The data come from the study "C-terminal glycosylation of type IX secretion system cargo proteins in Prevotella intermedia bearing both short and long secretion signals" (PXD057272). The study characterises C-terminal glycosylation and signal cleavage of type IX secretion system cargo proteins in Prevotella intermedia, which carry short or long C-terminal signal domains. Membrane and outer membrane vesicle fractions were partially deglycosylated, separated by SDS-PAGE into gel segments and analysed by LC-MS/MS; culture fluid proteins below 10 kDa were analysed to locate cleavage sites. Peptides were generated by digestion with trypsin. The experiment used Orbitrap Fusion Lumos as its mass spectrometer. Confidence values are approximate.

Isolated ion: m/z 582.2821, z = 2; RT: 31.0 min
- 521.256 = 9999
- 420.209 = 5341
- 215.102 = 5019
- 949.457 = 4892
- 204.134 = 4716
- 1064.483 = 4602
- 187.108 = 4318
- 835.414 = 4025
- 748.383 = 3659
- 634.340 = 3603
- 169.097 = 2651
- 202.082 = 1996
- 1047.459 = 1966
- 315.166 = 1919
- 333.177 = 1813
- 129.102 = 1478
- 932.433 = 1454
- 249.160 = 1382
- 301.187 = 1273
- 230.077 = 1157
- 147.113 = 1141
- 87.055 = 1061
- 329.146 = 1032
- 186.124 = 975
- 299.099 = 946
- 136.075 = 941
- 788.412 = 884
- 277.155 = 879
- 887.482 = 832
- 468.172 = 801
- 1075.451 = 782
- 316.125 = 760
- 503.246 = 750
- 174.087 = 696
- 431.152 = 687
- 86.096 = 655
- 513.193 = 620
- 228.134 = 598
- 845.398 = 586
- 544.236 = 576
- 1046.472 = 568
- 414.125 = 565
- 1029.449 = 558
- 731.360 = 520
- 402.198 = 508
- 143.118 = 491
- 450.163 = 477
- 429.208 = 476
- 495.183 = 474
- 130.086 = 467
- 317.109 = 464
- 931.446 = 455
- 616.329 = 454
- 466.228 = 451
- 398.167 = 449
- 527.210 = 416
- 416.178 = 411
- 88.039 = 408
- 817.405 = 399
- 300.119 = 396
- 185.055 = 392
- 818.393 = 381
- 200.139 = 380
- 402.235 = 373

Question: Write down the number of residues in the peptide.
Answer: Length: 11 residues.

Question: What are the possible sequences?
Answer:
1. VDNSNITSEGK	0.99

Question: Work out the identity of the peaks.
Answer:
m/z 521.256: y5
m/z 420.209: y4
m/z 215.102: b2
m/z 949.457: y9
m/z 204.134: y2
m/z 1064.483: y10
m/z 187.108: a2
m/z 835.414: y8
m/z 748.383: y7
m/z 634.340: y6
m/z 202.082: int NS
m/z 1047.459: y10-17
m/z 315.166: y3-18
m/z 333.177: y3
m/z 129.102: y1-18
m/z 932.433: y9-17
m/z 230.077: int DN
m/z 147.113: y1
m/z 87.055: N immonium
m/z 329.146: b3
m/z 186.124: y2-18
m/z 299.099: int DNS-18
m/z 316.125: int NSN
m/z 503.246: y5-18
m/z 174.087: int NS-28
m/z 431.152: int DNSN
m/z 86.096: L/I immonium
m/z 513.193: b5-17
m/z 228.134: int NI
m/z 1046.472: y10-18
m/z 731.360: y7-17
m/z 402.198: y4-18
m/z 429.208: int NSNI
m/z 130.086: y1-17
m/z 317.109: int DNS
m/z 931.446: y9-18
m/z 616.329: y6-18
m/z 466.228: y9-18^2
m/z 398.167: b4-18
m/z 416.178: b4
m/z 88.039: D immonium
m/z 817.405: y8-18
m/z 818.393: y8-17
m/z 200.139: int NI-28

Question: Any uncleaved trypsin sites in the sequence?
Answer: No site was missed.

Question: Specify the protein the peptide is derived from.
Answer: Uncharacterized protein (D2S45_09510, A0A3R7XX28), residues 190 to 200 (other genes whose proteins hold it: 1).